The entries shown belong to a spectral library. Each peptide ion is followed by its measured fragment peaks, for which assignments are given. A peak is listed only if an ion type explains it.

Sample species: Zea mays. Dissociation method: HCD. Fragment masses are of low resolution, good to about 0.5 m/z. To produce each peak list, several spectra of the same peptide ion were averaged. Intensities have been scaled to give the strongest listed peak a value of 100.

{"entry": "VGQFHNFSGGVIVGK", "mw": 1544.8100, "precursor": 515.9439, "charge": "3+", "peak_list": [[147.21, 58, "y1"], [157.09, 46, "b2"], [186.20, 48, "y2-H2O"], [204.20, 100, "y2"], [285.17, 43, "b3 or b5++"], [303.31, 82, "y3"], [416.39, 63, "y4"], [498.39, 56, "y5-NH3"], [555.41, 41, "y6-NH3"], [572.42, 34, "y6"], [622.39, 59, "b12++"], [629.52, 72, "y7"], [631.49, 39, "y12++"], [716.48, 52, "y8"], [724.04, 93, "y14++"], [977.66, 42, "y10"], [1031.51, 60, "b10"]]}
Confidence: 99%

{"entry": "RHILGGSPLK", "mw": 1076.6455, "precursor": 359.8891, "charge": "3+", "peak_list": [[147.33, 90, "y1"], [204.26, 7, "b3++"], [242.23, 8, "y2-H2O or y5-H2O++"], [260.28, 45, "y2"], [276.25, 7, "b2-H2O"], [277.23, 23, "b2-NH3"], [294.29, 100, "b2"], [317.80, 11, "b6++"], [357.33, 42, "y3"], [379.32, 46, "a3"], [389.31, 12, "b3-H2O"], [407.38, 58, "b3"], [408.41, 13, "b3 isotope"], [444.37, 8, "y4"], [520.39, 10, "b4"], [558.41, 39, "y6"], [634.49, 19, "b6"], [671.51, 13, "y7"], [721.50, 14, "b7"]]}
Confidence: 99%

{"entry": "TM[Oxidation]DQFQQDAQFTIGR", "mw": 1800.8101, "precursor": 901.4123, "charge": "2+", "peak_list": [[120.08, 24, "imm(F)"], [157.14, 32, "y1-H2O"], [175.13, 40, "y1"], [214.03, 50, "y2-H2O"], [231.07, 17, "b2-H2O"], [232.06, 88, "y2"], [249.06, 65, "b2"], [327.13, 21, "y3-H2O"], [345.15, 60, "y3"], [363.99, 49, "b3"], [446.16, 100, "y4"], [447.20, 17, "y4 isotope"], [474.04, 29, "b4-H2O"], [492.14, 50, "b4"], [493.13, 17, "b4 isotope"], [593.23, 60, "y5"], [639.18, 42, "b5"], [640.35, 16, "b5 isotope"], [721.41, 44, "y6"], [722.37, 24, "y6 isotope"], [792.41, 79, "y7"], [793.29, 48, "y7 isotope"], [907.43, 79, "y8"], [908.48, 28, "y8 isotope"], [1018.48, 20, "y9-NH3"], [1035.49, 70, "y9"], [1036.53, 49, "y9 isotope"], [1163.49, 100, "y10"], [1164.58, 62, "y10 isotope"], [1310.59, 57, "y11"], [1553.77, 54, "y13"], [1554.82, 41, "y13 isotope"]]}
Confidence: 99%

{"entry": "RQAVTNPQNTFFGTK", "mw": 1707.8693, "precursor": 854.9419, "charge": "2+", "peak_list": [[305.22, 54, "y3"], [435.39, 5, "y4-NH3"], [455.34, 22, "b4"], [538.45, 14, "b5-H2O"], [599.38, 28, "y5"], [600.38, 7, "y5 isotope"], [642.49, 13, "a6"], [670.45, 100, "b6"], [671.53, 27, "b6 isotope"], [700.49, 17, "y6"], [701.54, 5, "y6 isotope"], [767.55, 5, "b7"], [846.31, 89, "precursor-H2O++"], [867.60, 12, "a8"], [895.57, 35, "b8"], [1009.60, 24, "b9"], [1010.54, 13, "b9 isotope"], [1039.66, 31, "y9"], [1040.67, 14, "y9 isotope"], [1082.62, 12, "a10"], [1092.67, 9, "b10-H2O"], [1093.61, 10, "b10-NH3"], [1110.60, 27, "b10"], [1229.71, 26, "a11"], [1240.69, 5, "b11-NH3"], [1254.68, 7, "y11"], [1257.70, 34, "b11"], [1258.71, 22, "b11 isotope"], [1376.80, 26, "a12"], [1404.79, 27, "b12"], [1405.80, 16, "b12 isotope"], [1433.89, 5, "a13"], [1461.83, 17, "b13"]]}
Confidence: 99%